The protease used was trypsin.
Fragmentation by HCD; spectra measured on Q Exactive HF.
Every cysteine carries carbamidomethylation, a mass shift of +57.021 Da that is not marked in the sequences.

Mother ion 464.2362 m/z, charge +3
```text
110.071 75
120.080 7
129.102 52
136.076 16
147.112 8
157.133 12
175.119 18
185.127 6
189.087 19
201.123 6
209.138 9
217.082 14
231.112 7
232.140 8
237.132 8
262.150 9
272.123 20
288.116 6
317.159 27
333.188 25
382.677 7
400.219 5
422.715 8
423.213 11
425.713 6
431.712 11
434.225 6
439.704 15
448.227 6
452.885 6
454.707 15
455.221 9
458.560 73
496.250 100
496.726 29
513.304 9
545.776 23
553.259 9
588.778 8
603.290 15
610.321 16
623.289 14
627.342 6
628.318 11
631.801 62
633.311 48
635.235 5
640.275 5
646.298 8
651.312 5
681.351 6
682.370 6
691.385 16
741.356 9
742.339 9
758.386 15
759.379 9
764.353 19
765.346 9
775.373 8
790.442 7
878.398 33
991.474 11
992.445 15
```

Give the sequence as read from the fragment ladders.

The precursor's neutral mass is 1389.687 Da, given m/z 464.2362 and charge 3+.

We read the y series from the C-terminus, starting from water plus a proton (19.018):
y1 175.119: +156.101 = R
y2 232.140: +57.021 = G
y3 333.188: +101.048 = T
y4 496.250: +163.062 = Y
y5 633.311: +137.061 = H
y6 764.353: +131.042 = M
y7 878.398: +114.045 = N
y8 991.474: +113.076 = L/I
The whole peptide (MH+) lies 399.22 above the last y ion, matching a gap of unknown composition

b series read N-terminus first; origin at a proton (1.007):
b? 400.219: +399.212 = a gap of unknown composition
b? 513.304: +113.085 = L/I
b? 627.342: +114.038 = N
b? 758.386: +131.044 = M

These singly charged ions give only part of the sequence: <399.212>LNMHYTGR. Mass does not tell L from I, so L stands for either.

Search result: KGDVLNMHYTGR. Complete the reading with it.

KGDV weighs 399.212, for the gap of 399.212.
Total: 1389.682 Da calculated, 1389.687 Da from the precursor.

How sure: 0.99
Matched peaks: imm(H) (110.071); imm(Y) (136.076); y1 (175.119); y2 (232.140); internal-GDV (272.123); y5^2+ (317.159); y3 (333.188); y6^2+ (382.677); b4 (400.219); y7^2+ (439.704); b8^2+ (448.227); precursor-NH3^3+ (458.560); y4 (496.250); b5 (513.304); y9^2+ (545.776); y10^2+ (603.290); b6-NH3 (610.321); y11-NH3^2+ (623.289); b6 (627.342); y11^2+ (631.801); y5 (633.311); b7-NH3 (741.356); b7 (758.386); y6 (764.353); y7 (878.398); y8 (991.474)